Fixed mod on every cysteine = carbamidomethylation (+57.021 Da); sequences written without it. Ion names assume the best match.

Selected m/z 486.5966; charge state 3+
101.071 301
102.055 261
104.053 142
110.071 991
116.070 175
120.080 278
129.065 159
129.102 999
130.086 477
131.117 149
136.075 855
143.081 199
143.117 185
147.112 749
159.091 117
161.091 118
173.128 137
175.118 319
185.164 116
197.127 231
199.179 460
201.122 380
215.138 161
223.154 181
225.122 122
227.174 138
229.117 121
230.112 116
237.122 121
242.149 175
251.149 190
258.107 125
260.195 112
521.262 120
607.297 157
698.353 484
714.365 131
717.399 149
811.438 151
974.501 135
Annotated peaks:
101.071 immonium Q
102.055 immonium E
110.071 immonium H
129.102 y1-18
130.086 y1-17
136.075 immonium Y
147.112 y1
197.127 int(IT-18)
199.179 a2
215.138 int(IT)
227.174 b2
230.112 int(TQ)
242.149 int(LQ)
258.107 int(QE)
607.297 y10-18^2+
698.353 y6
811.438 y7
974.501 y8
Leading candidate: ILQEYITQQGHK 90%
Elemental formula: C65H104N18O20
Precursor error: +0.4 ppm
Backbone bonds with an ion: 5 of 11
From protein: Adaptor related protein complex 1 subunit mu 3 (ap1m3, A0A671XR26)
Location: 147-158
Protein's organism: Sparus aurata
Order not shown by the fragments: Q3-E4, T7-H11

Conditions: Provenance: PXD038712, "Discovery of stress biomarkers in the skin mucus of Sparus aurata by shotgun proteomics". The biological source of the sample is Sparus aurata. The sample: material: skin mucus; treatment: hypoxia. Proteins were digested with trypsin. What were the spectra measured on? Q Exactive.